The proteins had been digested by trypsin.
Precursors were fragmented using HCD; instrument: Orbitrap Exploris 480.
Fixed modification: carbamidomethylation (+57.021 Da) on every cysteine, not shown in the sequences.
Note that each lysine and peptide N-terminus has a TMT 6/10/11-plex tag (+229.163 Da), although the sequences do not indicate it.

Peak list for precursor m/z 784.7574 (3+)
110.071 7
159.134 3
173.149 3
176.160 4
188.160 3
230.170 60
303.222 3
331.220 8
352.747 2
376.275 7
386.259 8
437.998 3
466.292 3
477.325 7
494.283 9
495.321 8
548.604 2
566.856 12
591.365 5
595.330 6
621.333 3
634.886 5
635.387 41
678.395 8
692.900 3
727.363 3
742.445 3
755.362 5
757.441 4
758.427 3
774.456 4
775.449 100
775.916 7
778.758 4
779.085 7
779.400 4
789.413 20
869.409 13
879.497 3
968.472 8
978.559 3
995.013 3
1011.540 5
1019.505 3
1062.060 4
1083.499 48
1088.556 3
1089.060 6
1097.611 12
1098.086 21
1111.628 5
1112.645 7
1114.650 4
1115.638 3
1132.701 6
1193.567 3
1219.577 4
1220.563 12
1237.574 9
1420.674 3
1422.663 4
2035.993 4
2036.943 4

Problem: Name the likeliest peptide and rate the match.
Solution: TYTCNVDHKPSNTK
Probability: 99%

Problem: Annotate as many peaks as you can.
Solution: 376.28 (y1), 477.33 (y2), 591.37 (y3), 678.40 (y4), 775.45 (y5), 1132.70 (y6), 566.86 (y6²⁺), 635.39 (y7²⁺), 692.90 (y8²⁺), 742.45 (y9²⁺), 1011.54 (y13²⁺), 331.22 (b1), 494.28 (b2), 595.33 (b3), 755.36 (b4), 869.41 (b5), 968.47 (b6), 1083.50 (b7), 1220.56 (b8), 789.41 (b9²⁺), 757.44 (y5-H2O), 758.43 (y5-NH3), 303.22 (a1), 466.29 (a2), 727.36 (a4), 778.76 (precursor-H2O³⁺), 779.09 (precursor-NH3³⁺), 495.32 (HK internal), 110.07 (imm. H), 230.17 (intact tag)

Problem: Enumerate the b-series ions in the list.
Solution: b1, b2, b3, b4, b5, b6, b7, b8 and b9.